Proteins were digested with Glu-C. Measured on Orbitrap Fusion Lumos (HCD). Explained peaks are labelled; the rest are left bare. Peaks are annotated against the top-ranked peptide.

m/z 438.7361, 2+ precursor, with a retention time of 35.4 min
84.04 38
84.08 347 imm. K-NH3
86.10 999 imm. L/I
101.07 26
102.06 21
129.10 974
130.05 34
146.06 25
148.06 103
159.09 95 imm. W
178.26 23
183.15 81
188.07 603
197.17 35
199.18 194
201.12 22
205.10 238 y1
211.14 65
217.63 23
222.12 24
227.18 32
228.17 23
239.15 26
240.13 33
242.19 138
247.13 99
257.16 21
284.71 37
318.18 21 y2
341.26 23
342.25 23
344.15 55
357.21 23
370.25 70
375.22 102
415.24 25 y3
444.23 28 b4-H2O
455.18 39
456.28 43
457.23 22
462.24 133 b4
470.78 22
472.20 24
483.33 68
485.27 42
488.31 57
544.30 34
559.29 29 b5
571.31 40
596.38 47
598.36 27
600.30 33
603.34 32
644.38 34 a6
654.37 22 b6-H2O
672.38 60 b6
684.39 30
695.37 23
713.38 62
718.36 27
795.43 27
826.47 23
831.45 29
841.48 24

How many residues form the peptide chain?
Peptide length = 7 residues.

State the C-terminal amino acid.
Tryptophan, written W.

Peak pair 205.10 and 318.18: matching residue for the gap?
The residue matching the gap of 113.08 is leucine or isoleucine (L/I), residue mass 113.08.

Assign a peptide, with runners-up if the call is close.
KTTMPLW, probability 95%

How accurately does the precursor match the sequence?
Against the calculated m/z of 438.7360, the error is +0.2 ppm.